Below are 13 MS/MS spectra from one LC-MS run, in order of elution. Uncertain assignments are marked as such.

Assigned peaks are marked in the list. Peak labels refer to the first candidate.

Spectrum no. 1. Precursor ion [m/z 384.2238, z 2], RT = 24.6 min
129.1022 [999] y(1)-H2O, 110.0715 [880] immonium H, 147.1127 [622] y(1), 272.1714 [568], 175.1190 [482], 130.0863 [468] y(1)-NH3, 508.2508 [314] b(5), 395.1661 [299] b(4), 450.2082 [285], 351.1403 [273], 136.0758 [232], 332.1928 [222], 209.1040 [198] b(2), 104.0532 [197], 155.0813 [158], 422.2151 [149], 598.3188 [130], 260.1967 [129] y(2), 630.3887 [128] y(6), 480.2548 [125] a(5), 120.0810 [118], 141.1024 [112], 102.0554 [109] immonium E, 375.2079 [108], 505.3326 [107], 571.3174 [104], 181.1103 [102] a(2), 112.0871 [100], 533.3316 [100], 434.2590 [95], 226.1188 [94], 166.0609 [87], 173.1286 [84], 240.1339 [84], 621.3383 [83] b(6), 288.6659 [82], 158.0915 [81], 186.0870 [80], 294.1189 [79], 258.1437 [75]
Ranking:
- HAGEILK | firm
Mods: none
Formula: C34H58N10O10
Cleavages seen: 5 of 6
Species: Mus musculus
Stretches of unproven order: G3-E4

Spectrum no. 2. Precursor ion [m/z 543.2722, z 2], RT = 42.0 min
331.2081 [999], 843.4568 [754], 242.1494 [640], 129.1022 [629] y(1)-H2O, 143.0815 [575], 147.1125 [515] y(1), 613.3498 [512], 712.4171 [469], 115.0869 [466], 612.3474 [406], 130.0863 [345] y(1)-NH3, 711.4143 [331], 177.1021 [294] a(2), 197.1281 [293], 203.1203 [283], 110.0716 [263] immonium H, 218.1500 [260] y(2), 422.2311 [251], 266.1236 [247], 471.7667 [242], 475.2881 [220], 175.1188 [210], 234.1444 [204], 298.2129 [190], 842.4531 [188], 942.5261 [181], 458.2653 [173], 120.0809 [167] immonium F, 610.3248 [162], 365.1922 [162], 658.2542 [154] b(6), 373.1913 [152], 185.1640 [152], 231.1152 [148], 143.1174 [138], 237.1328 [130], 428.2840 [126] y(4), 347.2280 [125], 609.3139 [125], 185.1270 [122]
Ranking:
- GFDNHSPIAK | good
Mods: none
Formula: C48H72N14O15
Cleavages seen: 3 of 9
Species: Mus musculus
Stretches of unproven order: G1-S6, P7-I8
Likely co-fragmented peptide: AAVMVHQLSK, 2+, precursor 542.30. Ions: b(2) at 143.08, y(2) at 234.14, b(3) at 242.15, y(3) at 347.23, b(4) at 373.19, y(4) at 475.29, b(6) at 609.31, y(5) at 612.35, y(6) at 711.41, y(7) at 842.45

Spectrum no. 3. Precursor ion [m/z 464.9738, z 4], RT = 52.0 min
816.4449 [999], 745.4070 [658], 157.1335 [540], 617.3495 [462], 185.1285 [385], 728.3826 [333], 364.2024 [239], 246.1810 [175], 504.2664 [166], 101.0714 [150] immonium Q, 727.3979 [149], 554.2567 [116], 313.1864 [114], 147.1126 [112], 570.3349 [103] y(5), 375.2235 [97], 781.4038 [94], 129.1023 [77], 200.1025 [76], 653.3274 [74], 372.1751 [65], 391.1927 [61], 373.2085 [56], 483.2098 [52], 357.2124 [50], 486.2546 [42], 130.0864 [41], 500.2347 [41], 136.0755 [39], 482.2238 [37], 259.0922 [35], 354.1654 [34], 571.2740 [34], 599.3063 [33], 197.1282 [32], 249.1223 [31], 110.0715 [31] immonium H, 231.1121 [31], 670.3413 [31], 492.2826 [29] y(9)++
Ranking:
- NMHQM(+15.99)TDGLDKPGQIR | tentative
- NM(+15.99)HQMTDGLDKPGQIR | speculative
Likely co-fragmented peptide: IAQLEEVK, 2+, precursor 465.27. Ions: y(1) at 147.11, b(2) at 185.13, y(2) at 246.18, b(3) at 313.19, y(3) at 375.22, y(4) at 504.27, y(5) at 617.35, y(6) at 745.41, y(7) at 816.44

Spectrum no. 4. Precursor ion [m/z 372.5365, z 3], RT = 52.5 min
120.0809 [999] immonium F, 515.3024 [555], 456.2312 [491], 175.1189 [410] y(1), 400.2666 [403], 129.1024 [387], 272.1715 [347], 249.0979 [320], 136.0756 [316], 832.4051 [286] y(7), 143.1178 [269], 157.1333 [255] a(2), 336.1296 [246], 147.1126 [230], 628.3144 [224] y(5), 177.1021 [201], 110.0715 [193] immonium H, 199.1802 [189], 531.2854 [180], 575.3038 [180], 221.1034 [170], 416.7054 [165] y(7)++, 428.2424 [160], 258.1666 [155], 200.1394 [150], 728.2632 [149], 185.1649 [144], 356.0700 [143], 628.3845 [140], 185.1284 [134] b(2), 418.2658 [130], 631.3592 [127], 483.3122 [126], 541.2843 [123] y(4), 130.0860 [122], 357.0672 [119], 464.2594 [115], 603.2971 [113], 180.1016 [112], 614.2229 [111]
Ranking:
- LAVGFSTHQR | firm
Mods: none
Formula: C49H78N16O14
Cleavages seen: 5 of 9
Stretches of unproven order: L1-A2, G4-F5, T7-Q9

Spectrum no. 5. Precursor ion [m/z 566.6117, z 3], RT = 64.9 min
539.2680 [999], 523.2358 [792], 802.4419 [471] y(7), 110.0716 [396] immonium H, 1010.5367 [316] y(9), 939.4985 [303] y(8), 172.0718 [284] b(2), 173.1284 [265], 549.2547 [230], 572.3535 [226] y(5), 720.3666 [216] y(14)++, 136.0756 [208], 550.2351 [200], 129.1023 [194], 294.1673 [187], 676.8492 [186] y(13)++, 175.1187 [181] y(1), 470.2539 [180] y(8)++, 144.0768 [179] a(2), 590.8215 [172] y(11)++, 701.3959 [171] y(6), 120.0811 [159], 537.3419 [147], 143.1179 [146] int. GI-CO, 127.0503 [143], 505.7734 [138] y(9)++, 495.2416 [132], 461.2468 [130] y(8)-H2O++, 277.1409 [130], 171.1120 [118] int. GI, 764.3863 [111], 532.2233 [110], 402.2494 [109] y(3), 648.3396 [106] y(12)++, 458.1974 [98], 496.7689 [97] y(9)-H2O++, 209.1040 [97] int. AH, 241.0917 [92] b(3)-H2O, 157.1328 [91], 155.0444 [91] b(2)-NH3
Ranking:
- NGSSGDGIAHTEGILNR | firm
Mods: none
Formula: C68H112N24O27
Cleavages seen: 12 of 16
Species: Mus musculus
Stretches of unproven order: N1-G2, G7-I8, G13-I14, L15-N16

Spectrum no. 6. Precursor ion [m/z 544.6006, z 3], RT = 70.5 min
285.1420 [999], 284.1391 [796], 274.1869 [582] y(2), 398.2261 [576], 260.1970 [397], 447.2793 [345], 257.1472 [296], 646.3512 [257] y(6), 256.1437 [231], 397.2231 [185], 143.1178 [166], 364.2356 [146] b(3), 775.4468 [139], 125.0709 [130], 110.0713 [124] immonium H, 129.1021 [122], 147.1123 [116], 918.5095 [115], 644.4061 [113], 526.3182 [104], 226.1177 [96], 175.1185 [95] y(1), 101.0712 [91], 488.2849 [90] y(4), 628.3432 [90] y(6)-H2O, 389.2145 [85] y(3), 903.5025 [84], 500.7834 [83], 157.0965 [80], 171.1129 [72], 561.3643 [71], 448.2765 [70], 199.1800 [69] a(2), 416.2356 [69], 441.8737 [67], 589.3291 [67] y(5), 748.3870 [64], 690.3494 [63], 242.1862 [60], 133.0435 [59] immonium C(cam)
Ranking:
- LLHVSEC(+57.02)M(+15.99)GTVDVR | firm
Mods: carbamidomethylation on C7 and oxidation on M8
Formula: C67H114N20O23S2
Cleavages seen: 7 of 13
Stretches of unproven order: L1-H3, V4-M8

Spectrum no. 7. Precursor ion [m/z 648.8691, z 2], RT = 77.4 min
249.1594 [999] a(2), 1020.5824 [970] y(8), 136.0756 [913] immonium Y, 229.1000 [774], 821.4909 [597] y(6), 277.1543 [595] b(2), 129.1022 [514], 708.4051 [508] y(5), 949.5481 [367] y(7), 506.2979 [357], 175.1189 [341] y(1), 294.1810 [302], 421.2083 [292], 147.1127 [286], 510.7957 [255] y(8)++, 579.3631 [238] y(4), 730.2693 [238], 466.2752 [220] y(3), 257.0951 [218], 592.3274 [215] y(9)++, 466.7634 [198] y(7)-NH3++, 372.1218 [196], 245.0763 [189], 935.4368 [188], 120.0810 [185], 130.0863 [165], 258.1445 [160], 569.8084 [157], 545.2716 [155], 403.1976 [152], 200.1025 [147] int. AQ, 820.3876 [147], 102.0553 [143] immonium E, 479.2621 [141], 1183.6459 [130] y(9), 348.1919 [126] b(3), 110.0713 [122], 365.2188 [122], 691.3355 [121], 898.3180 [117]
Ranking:
- LYAQLEIYKR | firm
Mods: none
Formula: C61H97N15O16
Cleavages seen: 8 of 9
Species: Mus musculus
Stretches of unproven order: Y8-K9

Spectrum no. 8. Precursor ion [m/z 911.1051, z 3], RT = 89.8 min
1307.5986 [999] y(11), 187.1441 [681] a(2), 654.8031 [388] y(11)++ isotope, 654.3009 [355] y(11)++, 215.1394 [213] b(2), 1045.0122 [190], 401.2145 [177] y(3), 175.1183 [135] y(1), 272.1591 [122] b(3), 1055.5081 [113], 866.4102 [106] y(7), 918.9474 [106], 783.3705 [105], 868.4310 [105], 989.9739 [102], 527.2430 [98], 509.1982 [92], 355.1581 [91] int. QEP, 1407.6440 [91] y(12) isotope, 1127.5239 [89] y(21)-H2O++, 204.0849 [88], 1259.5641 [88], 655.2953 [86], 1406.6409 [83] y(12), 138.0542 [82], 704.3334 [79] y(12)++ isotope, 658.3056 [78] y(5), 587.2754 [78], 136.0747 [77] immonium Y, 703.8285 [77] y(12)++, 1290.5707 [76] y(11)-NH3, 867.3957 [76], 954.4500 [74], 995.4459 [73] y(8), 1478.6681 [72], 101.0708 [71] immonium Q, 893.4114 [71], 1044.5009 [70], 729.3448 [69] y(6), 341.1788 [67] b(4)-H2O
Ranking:
- TIGSTYMAATGLSAVPSQEHAQEPER | good
Mods: none
Formula: C115H183N33O42S
Cleavages seen: 10 of 25
Species: Mus musculus
Stretches of unproven order: T1-I2, S4-A14, P16-Q18, Q22-E23, P24-E25

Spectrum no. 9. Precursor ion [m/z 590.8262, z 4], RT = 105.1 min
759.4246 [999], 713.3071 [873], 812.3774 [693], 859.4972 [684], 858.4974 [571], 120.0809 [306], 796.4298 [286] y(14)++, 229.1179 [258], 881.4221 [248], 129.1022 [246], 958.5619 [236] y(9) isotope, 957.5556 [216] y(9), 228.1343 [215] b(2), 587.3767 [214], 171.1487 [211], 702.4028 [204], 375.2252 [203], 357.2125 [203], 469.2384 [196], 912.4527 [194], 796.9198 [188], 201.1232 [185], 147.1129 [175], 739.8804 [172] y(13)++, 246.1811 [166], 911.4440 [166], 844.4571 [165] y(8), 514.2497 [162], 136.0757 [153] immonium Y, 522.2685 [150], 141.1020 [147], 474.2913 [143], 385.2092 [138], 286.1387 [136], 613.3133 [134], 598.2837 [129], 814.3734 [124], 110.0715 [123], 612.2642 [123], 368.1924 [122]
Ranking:
- VQVELTVLDYDKLGKNEAIGR | good
Mods: none
Formula: C104H174N28O34
Cleavages seen: 5 of 20
Species: Mus musculus
Stretches of unproven order: V1-Q2, V3-V7, D9-K12, G14-R21

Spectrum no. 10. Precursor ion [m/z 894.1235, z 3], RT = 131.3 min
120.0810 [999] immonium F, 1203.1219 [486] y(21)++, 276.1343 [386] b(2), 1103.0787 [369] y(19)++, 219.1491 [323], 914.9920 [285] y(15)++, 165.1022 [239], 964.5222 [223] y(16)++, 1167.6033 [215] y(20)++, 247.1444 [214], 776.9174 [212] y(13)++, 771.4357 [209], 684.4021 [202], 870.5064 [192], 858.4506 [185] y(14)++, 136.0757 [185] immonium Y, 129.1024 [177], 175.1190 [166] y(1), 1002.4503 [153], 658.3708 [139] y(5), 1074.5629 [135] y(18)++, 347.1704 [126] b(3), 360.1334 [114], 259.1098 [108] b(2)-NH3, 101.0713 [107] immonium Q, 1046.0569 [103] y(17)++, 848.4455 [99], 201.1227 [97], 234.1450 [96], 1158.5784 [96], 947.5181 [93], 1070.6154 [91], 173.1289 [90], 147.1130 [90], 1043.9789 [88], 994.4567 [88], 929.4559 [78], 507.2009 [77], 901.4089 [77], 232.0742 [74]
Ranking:
- FQAEGGYVLYPQIGDRLDLLC(+57.02)PR | firm
Mods: carbamidomethylation on C21
Formula: C121H186N32O35S
Cleavages seen: 11 of 22
Species: Mus musculus
Stretches of unproven order: F1-Q2, P11-D18, L19-P22

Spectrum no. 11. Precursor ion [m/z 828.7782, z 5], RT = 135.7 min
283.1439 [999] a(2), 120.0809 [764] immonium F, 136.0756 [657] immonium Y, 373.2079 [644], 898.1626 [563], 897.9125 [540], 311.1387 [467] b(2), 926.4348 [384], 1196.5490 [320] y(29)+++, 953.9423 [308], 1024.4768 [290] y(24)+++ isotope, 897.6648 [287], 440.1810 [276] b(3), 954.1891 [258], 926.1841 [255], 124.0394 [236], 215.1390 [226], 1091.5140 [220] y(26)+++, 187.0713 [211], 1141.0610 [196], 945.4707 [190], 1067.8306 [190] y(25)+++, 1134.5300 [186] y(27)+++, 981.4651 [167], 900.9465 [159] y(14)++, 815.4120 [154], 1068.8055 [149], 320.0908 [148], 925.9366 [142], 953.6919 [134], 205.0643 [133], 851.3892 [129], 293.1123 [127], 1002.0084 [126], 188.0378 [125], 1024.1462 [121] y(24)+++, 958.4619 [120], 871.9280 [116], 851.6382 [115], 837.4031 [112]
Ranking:
- FYELGEEAMEMFREDEGYIKEEERPLPENEFQR | good
Mods: none
Formula: C182H267N45O62S2
Cleavages seen: 8 of 32
Species: Mus musculus
Stretches of unproven order: F1-Y2, G5-E6, E10-I19, K20-R33

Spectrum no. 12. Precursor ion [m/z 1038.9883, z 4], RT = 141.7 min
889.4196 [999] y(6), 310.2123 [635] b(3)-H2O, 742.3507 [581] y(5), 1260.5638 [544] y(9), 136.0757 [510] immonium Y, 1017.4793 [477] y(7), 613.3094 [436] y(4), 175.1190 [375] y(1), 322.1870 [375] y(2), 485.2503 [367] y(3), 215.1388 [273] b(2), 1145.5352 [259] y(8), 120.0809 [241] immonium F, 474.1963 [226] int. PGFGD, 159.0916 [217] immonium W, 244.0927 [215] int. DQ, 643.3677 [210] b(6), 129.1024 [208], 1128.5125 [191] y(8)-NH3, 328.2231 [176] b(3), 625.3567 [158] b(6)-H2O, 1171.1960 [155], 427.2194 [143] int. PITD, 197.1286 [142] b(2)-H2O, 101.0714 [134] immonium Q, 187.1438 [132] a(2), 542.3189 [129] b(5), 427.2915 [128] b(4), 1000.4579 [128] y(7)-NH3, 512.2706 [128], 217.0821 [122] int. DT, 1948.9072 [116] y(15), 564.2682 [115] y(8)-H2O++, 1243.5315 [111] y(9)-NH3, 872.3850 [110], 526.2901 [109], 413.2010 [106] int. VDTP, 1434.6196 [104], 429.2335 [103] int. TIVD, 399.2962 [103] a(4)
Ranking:
- LTIVDTPGFGDAVNNSEC(+57.02)WKPITDYVDQQFEQYFR | good
Mods: carbamidomethylation on C18
Formula: C187H270N46O60S
Cleavages seen: 15 of 34
Stretches of unproven order: L1-T2, P7-K20, P21-V26

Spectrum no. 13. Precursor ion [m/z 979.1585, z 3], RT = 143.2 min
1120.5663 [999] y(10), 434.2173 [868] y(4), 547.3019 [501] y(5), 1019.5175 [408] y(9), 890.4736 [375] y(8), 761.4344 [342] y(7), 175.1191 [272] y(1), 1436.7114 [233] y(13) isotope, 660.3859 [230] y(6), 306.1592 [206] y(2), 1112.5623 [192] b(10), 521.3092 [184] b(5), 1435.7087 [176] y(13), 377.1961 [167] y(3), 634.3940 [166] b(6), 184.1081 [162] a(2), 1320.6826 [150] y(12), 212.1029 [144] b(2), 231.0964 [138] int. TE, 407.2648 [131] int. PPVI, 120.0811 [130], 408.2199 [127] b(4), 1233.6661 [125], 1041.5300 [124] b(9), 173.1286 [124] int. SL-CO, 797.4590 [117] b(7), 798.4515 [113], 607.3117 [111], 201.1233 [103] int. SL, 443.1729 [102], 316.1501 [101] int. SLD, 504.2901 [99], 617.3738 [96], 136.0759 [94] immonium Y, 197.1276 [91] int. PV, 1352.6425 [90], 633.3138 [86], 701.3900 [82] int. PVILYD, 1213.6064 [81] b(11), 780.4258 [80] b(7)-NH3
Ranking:
- NPPVILYDEATSSLDSITEETILGAMR | firm
Mods: none
Formula: C127H207N31O46S
Cleavages seen: 20 of 26
Species: Mus musculus
Stretches of unproven order: N1-P2, P3-V4, D8-E9, S12-L14, S16-I17

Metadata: organism=Mus musculus. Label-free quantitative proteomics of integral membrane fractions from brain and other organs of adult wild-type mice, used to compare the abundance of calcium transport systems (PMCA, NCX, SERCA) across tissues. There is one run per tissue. Sample conditions: genotype: wild type; material: forebrain; extract: integral membrane fraction (carbonate-extracted); time: adult. Proteolytic enzyme: trypsin.